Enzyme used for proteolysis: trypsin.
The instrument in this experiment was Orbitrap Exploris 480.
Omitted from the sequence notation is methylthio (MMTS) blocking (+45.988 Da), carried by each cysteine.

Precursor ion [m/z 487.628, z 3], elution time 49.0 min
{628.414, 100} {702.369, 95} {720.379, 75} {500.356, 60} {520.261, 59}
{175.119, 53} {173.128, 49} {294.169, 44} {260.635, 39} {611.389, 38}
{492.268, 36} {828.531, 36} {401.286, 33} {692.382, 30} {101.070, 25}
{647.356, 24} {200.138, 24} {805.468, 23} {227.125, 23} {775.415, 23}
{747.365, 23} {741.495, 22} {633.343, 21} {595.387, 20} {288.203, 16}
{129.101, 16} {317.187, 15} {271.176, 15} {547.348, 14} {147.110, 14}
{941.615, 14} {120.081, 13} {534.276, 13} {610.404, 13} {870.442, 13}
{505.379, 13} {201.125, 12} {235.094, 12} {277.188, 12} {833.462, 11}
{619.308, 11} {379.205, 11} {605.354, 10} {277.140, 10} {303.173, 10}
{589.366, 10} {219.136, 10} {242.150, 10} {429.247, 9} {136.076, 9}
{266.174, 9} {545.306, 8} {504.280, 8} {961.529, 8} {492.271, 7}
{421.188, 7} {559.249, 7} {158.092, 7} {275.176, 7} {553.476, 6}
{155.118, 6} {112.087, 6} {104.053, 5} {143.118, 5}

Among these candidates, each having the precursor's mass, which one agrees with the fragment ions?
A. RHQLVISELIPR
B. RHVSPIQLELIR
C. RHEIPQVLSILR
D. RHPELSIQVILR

D

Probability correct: 0.99
Peaks accounted for:
101.070,imm. Q
112.087,imm. R-NH3
158.092,y1-NH3+
173.128,internal LS-CO
175.119,y1+
201.125,internal LS
242.150,internal IQ
260.635,b4++
266.174,a2+
271.176,y2-NH3+
277.140,b2-NH3+
288.203,y2+
294.169,b2+
401.286,y3+
492.268,a4+
500.356,y4+
520.261,b4+
605.354,a5+
611.389,y5-NH3+
628.414,y5+
633.343,b5+
692.382,a6+
702.369,b6-H2O+
720.379,b6+
741.495,y6+
805.468,a7+
828.531,y7+
833.462,b7+
941.615,y8+
961.529,b8+